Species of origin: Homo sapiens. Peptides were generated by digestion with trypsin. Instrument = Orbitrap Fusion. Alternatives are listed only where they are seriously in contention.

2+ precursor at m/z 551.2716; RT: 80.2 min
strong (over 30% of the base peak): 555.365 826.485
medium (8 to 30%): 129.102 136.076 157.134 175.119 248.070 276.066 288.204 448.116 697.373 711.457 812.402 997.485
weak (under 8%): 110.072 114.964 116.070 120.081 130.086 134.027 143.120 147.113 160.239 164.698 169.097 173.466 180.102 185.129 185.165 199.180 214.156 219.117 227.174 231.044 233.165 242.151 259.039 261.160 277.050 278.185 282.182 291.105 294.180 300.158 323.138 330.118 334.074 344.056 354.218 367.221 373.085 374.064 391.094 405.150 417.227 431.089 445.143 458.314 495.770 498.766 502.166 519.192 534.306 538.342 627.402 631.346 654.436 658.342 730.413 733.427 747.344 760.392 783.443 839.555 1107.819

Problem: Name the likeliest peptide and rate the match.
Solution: NC[+58.0055]DGVPALVR
Match probability: 0.99

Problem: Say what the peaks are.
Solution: y1 at 175.119 | y4 at 458.314 | y5 at 555.365 | y5^2+ at 278.185 | y6 at 654.436 | y7 at 711.457 | y8 at 826.485 | b2 at 276.066 | b3 at 391.094 | b4 at 448.116 | y5-NH3 at 538.342 | b2-NH3 at 259.039 | b3-H2O at 373.085 | b3-NH3 at 374.064 | b4-NH3 at 431.089 | a2 at 248.070 | internal AL-CO at 157.134 | internal PA at 169.097 | internal AL at 185.129 | internal C[+58.0055]D at 277.050 | internal PAL at 282.182 | internal C[+58.0055]DG at 334.074

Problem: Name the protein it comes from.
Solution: Catenin delta-1 (CTNND1, O60716), residues 449 to 458.